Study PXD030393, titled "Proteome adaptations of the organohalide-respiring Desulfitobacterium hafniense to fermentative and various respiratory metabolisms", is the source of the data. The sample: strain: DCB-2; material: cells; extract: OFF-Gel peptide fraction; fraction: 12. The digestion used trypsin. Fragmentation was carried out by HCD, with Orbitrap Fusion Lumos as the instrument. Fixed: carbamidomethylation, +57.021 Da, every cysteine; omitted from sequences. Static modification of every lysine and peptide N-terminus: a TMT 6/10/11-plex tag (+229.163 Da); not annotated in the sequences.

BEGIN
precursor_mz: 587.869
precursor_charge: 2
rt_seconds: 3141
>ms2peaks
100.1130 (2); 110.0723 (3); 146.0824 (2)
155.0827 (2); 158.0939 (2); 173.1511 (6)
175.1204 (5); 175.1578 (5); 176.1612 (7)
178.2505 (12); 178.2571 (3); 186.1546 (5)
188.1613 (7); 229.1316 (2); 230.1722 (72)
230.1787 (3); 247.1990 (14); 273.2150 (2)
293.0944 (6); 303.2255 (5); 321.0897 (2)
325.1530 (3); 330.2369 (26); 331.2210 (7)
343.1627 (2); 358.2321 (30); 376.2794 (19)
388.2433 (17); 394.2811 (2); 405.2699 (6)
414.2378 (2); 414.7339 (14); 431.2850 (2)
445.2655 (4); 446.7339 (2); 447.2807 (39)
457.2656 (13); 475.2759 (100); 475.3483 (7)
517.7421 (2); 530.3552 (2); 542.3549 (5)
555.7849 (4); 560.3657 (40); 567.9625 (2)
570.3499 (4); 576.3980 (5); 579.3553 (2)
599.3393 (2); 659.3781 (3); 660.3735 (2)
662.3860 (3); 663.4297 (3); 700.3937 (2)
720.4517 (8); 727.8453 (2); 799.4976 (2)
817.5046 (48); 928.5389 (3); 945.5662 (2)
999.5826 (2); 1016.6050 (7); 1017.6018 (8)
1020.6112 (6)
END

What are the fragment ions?
376.2794 y1+ +K
475.3483 y2+ +V
576.3980 y3+ +T
663.4297 y4+ +S
720.4517 y5+ +G
817.5046 y6+ +P
358.2321 b1+ +Q
599.3393 b4+ +PGS
700.3937 b5+ +T
799.4976 y6-H2O+
330.2369 a1+
579.3553 prec-NH3++
343.1627 int. PGST
230.1722 cleaved tag

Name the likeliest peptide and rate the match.
#1 QPGSTVK (0.99)

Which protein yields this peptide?
Penicillin-binding protein 1A (Dhaf_0235, B8G0N4), residues 392 to 398.

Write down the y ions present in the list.
y1, y2, y3, y4, y5 and y6.

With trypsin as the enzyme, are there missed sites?
None present.